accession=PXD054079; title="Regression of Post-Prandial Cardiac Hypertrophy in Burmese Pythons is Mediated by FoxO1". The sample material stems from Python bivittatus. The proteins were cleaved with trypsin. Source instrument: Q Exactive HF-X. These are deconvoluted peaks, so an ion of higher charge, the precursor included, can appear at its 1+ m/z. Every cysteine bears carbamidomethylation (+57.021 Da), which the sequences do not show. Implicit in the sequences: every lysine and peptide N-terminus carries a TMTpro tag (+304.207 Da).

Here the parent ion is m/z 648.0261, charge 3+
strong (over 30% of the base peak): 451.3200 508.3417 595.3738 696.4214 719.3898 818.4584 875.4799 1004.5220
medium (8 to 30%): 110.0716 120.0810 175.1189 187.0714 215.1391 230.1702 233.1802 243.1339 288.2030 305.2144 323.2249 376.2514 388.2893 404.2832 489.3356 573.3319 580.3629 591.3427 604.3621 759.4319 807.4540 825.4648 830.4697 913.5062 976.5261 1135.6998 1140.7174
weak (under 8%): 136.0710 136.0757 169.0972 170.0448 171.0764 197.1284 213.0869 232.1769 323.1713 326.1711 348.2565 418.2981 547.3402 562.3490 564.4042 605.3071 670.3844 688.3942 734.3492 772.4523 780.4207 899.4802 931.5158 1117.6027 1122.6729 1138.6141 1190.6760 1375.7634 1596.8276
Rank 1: AIN[Deamidated]DVGEIETSGK
Confidence: 0.99
Monoisotopic mass: 1941.0552 Da; Precursor error: +0.7 ppm; Bond coverage: 12 of 12; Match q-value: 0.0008; Species: Python bivittatus; Precursor neutral mass: 1941.056 Da
Peak annotations: [(187.0714, "int(GE)"), (215.1391, "int(EI-CO)"), (243.1339, "int(EI)"), (305.2144, "whole tag"), (348.2565, "a1"), (376.2514, "b1"), (451.3200, "y1"), (489.3356, "b2"), (508.3417, "y2"), (595.3738, "y3"), (604.3621, "b3"), (696.4214, "y4"), (719.3898, "b4"), (807.4540, "y5-H2O"), (818.4584, "b5"), (825.4648, "y5"), (875.4799, "b6"), (976.5261, "a7"), (1004.5220, "b7"), (1117.6027, "b8")]